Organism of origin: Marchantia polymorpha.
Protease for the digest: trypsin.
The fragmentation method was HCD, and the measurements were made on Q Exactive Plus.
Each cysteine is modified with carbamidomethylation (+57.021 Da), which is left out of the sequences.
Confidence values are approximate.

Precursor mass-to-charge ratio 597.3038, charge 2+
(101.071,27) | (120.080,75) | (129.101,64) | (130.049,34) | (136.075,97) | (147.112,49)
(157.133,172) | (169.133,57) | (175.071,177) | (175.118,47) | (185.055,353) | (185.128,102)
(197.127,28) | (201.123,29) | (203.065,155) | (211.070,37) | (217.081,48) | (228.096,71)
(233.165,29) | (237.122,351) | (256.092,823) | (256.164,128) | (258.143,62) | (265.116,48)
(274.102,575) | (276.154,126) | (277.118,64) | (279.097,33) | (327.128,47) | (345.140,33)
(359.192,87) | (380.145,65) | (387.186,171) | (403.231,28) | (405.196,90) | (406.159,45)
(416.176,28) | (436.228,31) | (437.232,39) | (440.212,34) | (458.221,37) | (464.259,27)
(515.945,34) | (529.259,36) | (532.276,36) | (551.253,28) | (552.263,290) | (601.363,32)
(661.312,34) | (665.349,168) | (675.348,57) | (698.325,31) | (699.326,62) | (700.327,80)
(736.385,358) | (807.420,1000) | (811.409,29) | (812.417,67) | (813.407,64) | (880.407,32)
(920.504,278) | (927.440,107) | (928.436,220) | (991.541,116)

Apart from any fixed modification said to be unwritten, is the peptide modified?
The answer is no.

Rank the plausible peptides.
#1 DSAIAAIFEEK (confidence 99%)

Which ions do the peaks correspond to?
807.420: y7
256.092: b3-H2O
274.102: b3
736.385: y6
185.055: b2-H2O
552.263: y4
920.504: y8
175.071: a2
157.133: int. AI-CO
387.186: b4
665.349: y5
203.065: b2
256.164: int. AIA
276.154: y2
991.541: y9
185.128: int. AI
405.196: y3
359.192: a4
120.080: immonium F
129.101: y1-H2O
277.118: int. FE
258.143: y2-H2O
147.112: y1
406.159: int. FEE
458.221: b5
529.259: b6
440.212: b5-H2O
403.231: int. AAIF
Probable co-eluting peptide: TYDLFDNFR (2+, m/z 595.78): y1 175.118, b2 265.116, b3 380.145, y3 436.228, y4 551.253, y5 698.325, y6 811.409